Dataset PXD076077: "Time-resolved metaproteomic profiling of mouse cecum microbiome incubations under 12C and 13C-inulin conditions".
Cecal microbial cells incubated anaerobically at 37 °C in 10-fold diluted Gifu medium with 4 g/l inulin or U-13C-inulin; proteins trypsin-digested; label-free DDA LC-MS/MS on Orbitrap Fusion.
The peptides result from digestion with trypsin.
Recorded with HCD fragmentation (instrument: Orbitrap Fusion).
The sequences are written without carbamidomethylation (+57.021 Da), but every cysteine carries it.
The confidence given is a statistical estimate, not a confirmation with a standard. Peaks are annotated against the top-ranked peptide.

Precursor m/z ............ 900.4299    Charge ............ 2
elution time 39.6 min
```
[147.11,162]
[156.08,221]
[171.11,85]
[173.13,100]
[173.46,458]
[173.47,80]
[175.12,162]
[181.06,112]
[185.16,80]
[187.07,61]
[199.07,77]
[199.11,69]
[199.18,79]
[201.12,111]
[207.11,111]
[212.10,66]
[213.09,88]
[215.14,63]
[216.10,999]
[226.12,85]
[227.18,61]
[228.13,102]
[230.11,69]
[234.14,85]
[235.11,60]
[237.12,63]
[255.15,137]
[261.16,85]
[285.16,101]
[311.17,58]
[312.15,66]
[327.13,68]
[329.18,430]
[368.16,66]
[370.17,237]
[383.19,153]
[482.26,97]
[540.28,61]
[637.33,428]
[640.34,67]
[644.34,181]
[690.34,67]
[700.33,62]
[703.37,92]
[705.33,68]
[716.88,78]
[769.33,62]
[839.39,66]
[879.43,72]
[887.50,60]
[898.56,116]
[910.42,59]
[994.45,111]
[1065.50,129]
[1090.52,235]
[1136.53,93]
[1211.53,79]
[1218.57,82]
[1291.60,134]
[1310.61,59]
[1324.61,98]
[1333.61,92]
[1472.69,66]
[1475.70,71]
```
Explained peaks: 156.08 y1, 171.11 AV internal, 187.07 AD internal, 199.07 b2-17, 207.11 FS-28 internal, 216.10 b2, 226.12 QP internal, 235.11 FS internal, 255.15 y2, 261.16 IF internal, 311.17 b3-18, 312.15 b3-17, 329.18 b3, 370.17 y3, 383.19 PAVD internal, 482.26 PAVDV internal, 540.28 y5, 637.33 y6, 879.43 y8, 994.45 y9, 1065.50 y10, 1136.53 y11, 1324.61 y13
Best match: SQIFSTAADNQPAVDVH 99%
PTMs: none; Elemental formula: C77H118N22O28; Monoisotopic mass: 1798.8486 Da; Mass error: -1.9 ppm; Share of listed intensity explained: 49%; Bond coverage: 12 of 16; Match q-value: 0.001; Measured neutral mass: 1798.845 Da; Termini: one end was not made by the enzyme; Order taken from the database: S1-Q2, S5-T6, N10-Q11, A13-V14